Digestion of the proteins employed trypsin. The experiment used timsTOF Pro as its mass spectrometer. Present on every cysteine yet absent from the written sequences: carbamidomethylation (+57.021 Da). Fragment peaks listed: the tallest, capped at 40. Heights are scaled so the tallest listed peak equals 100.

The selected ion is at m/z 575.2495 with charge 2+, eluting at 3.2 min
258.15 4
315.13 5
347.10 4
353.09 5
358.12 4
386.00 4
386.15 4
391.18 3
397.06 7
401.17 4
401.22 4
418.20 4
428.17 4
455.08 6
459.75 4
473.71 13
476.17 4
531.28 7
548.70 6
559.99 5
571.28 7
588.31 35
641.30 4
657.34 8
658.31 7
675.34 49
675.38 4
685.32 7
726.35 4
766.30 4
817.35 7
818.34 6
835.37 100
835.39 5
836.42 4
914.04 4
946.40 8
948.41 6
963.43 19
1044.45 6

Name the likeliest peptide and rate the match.
DAQCSGLQDR - high

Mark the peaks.
418.20 (y3+ +QDR); 531.28 (y4+ +L); 588.31 (y5+ +G); 675.34 (y6+ +S); 835.37 (y7+ +C); 963.43 (y8+ +Q); 315.13 (b3+ +DAQ); 401.17 (y3-NH3+); 571.28 (y5-NH3+); 657.34 (y6-H2O+); 658.31 (y6-NH3+); 817.35 (y7-H2O+); 818.34 (y7-NH3+); 946.40 (y8-NH3+); 473.71 (y8-NH3++); 258.15 (internal-SGL)

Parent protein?
Leucine-rich repeat-containing protein DDB_G0290503 isoform X1 (LOC106569441, A0ABM3CUI0, Salmo salar), residues 768 to 777; number of other genes with the same peptide: 3.

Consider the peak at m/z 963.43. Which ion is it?
The ion observed at m/z 963.43 is y8+. It represents the last 8 residues (QCSGLQDR), charge 1+.